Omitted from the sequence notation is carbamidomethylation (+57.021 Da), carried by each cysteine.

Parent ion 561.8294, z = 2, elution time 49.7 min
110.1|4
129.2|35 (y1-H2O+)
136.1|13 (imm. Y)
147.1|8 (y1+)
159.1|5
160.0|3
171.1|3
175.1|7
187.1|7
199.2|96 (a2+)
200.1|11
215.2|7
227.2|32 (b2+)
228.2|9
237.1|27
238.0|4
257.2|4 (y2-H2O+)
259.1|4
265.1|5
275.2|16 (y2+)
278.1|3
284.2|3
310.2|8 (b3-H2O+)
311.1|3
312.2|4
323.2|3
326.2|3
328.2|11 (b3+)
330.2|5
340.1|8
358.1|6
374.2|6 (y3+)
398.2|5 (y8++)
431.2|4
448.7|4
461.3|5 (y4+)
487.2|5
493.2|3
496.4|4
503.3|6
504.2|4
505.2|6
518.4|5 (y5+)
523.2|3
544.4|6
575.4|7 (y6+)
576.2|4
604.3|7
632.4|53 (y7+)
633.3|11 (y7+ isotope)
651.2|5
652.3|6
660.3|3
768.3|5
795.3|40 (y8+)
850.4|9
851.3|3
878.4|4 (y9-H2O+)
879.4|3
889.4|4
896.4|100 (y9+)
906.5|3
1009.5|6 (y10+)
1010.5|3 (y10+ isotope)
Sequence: LITYGGGSVKK [very strong, 99%]
Elemental formula: C51H87N13O15
Precursor error: -0.2 ppm
Share of listed intensity explained: 67%
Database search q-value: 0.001
Source protein: NADPH-dependent aldehyde reductase YqhD (yqhD, Q46856)
Taxon: Escherichia coli
Neutral mass: 1121.644 Da
Specificity: one end was not made by the enzyme
Order taken from the database: none

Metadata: In terms of species, the sample is from Escherichia coli. Sample conditions: material: cells. Digestion: trypsin. The data come from Orbitrap Fusion Lumos. Low-resolution MS/MS; allow 0.5 m/z on fragment masses.